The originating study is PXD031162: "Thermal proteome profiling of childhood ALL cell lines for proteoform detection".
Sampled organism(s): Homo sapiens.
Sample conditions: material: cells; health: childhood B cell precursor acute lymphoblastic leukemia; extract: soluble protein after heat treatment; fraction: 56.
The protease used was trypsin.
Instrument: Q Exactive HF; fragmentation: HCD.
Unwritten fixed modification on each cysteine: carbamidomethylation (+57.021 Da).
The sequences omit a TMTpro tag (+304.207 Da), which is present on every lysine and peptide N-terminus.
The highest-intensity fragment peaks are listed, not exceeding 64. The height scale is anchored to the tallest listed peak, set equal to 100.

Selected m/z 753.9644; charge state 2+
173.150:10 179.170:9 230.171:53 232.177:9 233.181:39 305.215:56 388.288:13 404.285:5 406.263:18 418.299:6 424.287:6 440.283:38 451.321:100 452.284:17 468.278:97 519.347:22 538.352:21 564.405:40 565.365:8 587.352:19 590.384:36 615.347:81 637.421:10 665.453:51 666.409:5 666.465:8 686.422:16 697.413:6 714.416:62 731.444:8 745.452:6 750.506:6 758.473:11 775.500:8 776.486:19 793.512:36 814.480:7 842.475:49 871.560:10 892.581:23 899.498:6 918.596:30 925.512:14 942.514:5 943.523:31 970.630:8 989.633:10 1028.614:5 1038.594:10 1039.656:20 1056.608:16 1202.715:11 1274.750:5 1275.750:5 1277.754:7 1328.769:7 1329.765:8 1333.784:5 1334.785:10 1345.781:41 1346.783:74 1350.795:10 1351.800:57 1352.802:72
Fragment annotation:
intact tag 305.22
a1 440.28
y1 451.32
b1 468.28
y2 564.41
a2 587.35
b2 615.35
y3 665.45
a3 686.42
b3 714.42
precursor-NH3²⁺ 745.45
y4-H2O 775.50
y4-NH3 776.49
y4 793.51
a4 814.48
b4 842.48
y5 892.58
b5-H2O 925.51
b5 943.52
a6 1028.61
b6-H2O 1038.59
y6 1039.66
b6 1056.61
Best hit: YFVQTLK
Probability: 99%
Modified residues: only the fixed ones
Theoretical neutral mass: 1505.9103 Da
Precursor mass error: +2.6 ppm
Protein: Intraflagellar transport protein 25 homolog (IFT25, Q9Y547)
Taxon: Homo sapiens
Termini: one end was not made by the enzyme
Residues whose order the peaks leave open: none